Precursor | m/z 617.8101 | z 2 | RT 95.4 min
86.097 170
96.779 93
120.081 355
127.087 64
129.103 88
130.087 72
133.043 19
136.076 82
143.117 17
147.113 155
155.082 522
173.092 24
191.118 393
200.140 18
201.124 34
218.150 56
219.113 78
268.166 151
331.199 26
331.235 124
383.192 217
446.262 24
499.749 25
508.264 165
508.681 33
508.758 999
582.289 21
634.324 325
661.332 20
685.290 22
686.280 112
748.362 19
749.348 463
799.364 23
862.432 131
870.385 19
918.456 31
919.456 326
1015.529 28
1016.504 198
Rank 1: AFPGLN(deam)GMDLAK
ID confidence: 99%
Next best: n/a
Theoretical neutral mass: 1233.6064 Da; Precursor mass error: -0.6 ppm; Explained intensity: 87%; Backbone bonds with an ion: 10 of 11; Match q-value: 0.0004; Protein match: Carbamoyl phosphate synthase small chain (carA, P0A6F2); Taxon: Escherichia coli; Measured neutral mass: 1233.606 Da; Residues whose order the peaks leave open: G7-M8
Ions assigned: 86.097 imm L/I | 120.081 imm F | 127.087 int PG-CO | 129.103 y1-H2O | 130.087 y1-NH3 | 147.113 y1 | 155.082 int PG | 191.118 a2 | 200.140 y2-H2O | 201.124 y2-NH3 | 218.150 y2 | 219.113 b2 | 268.166 int PGL | 331.235 y3 | 383.192 int PGLN(deam) | 446.262 y4 | 499.749 y10-H2O++ | 508.758 y10++ | 582.289 y11++ | 634.324 y6 | 749.348 y7 | 862.432 y8 | 919.456 y9 | 1016.504 y10

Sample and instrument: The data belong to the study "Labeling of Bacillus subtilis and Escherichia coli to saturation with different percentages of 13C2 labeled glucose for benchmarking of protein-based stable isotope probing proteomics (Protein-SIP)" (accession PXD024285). Species listed for the study: Escherichia coli and Bacillus subtilis subsp. subtilis 6051-HGW. The sample: strain: K12; material: cells; medium: M9 minimal medium with glucose; treatment: glucose-2-13C labeling; dose: 0% 13C2 glucose (natural abundance). Proteins were cut into peptides with trypsin. Spectra were acquired by HCD fragmentation; the instrument was Q Exactive Plus.